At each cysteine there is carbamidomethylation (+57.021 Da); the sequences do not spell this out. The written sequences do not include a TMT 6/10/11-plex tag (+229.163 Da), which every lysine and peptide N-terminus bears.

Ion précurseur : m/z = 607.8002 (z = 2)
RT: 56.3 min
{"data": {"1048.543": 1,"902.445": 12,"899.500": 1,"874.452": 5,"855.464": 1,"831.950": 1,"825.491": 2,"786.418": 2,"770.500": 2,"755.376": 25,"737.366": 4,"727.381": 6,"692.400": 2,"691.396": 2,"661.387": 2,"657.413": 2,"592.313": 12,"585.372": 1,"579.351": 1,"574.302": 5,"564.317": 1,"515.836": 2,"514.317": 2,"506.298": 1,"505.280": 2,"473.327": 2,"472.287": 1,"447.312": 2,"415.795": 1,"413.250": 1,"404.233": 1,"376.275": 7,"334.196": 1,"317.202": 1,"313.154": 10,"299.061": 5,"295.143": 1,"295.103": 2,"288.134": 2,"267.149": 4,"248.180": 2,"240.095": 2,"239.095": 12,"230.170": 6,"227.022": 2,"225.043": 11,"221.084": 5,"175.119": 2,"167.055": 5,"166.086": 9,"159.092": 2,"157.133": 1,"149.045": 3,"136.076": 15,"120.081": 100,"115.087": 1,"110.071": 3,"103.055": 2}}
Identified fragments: [(166.086, "y1 +F"), (313.154, "y2 +F"), (317.202, "b1 +S"), (404.233, "b2 +S"), (505.280, "b3 +T"), (592.313, "b4 +S"), (755.376, "b5 +Y"), (902.445, "b6 +F"), (295.143, "y2-H2O"), (574.302, "b4-H2O"), (737.366, "b5-H2O"), (564.317, "a4"), (727.381, "a5"), (874.452, "a6"), (120.081, "imm. F"), (136.076, "imm. Y"), (230.170, "whole tag")]
Leading candidate: SSTSYFFF [very high]
Elemental formula: C57[13C]4H80N9[15N]O16
Explained intensity: 67%
Precursor neutral mass: 1213.586 Da

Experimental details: Source organism: Oceanidesulfovibrio marinus. Sample details: run type: fraction series; strain: CS1; material: cells. Enzyme used for proteolysis: trypsin. The spectra come from Q Exactive Plus, and fragmentation was by HCD.